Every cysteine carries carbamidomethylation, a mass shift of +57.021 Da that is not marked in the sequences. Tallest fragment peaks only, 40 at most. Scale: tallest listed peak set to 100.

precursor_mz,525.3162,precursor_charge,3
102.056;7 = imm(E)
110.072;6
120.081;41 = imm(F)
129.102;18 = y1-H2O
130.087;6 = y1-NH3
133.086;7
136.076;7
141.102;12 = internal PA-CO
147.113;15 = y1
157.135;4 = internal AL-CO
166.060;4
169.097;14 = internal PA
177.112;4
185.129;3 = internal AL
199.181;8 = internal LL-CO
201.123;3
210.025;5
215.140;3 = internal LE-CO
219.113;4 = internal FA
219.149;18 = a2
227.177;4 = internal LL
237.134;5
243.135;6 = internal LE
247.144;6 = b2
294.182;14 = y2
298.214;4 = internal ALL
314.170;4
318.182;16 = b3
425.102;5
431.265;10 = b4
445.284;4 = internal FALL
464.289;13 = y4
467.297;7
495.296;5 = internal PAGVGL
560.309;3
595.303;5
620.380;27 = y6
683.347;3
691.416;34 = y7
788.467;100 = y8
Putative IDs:
  VFALLELPAGVGLFK, probability 99%
PTMs: none
Monoisotopic mass: 1572.9280 Da
Precursor error: -0.7 ppm
Backbone bonds with an ion: 9 of 14
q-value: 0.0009
Protein's organism: Trypanosoma brucei
Measured neutral mass: 1572.927 Da
Residues whose order the peaks leave open: V1-F2, L5-L7, G10-V11, G12-L13

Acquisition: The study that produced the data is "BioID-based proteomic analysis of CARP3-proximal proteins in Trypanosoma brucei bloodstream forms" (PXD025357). Source organism: Trypanosoma brucei. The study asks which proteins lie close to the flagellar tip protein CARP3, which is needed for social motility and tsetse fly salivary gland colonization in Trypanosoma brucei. Conditions of this sample: material: cells; time: bloodstream form. Protein digestion was performed with trypsin. Instrument used: Q Exactive. Fragment m/z values are singly charged equivalents where a charge could be assigned, and as recorded otherwise.